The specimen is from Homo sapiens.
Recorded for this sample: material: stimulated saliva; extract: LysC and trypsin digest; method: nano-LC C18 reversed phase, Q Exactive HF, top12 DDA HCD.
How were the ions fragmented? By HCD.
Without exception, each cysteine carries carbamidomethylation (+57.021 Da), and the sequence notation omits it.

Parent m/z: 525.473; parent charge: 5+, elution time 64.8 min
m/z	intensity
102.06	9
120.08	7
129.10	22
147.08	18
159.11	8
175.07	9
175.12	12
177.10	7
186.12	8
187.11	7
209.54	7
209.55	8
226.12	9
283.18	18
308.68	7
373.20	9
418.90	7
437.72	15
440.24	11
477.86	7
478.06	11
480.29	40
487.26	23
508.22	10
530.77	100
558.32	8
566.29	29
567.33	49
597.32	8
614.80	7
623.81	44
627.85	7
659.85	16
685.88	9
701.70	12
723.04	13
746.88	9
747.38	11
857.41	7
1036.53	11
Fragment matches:
ion	m/z
y1+	175.12
y5++	308.68
y6++	373.20
y7++	437.72
y8++	487.26
y9++	530.77
y10++	566.29
y11++	623.81
y20+++	723.04
b2+	175.07
b12++	567.33
b15++	746.88
y7-NH3+	857.41
y11-H2O++	614.80
b12-H2O++	558.32
a2+	147.08
int SV-CO	159.11
int GK	186.12
int SV	187.11
int PGK	283.18
imm. E	102.06
b15++ iso1	747.38
Putative IDs: {"SSPGKPPRLVGGPM[Oxidation]DASVEEEGVRR": "90%"}
Formula: C109H183N35O38S
Monoisotopic mass: 2622.3184 Da
Bond coverage: 11 of 24
From protein: Cystatin-C (CST3, P01034)
Location: 27-51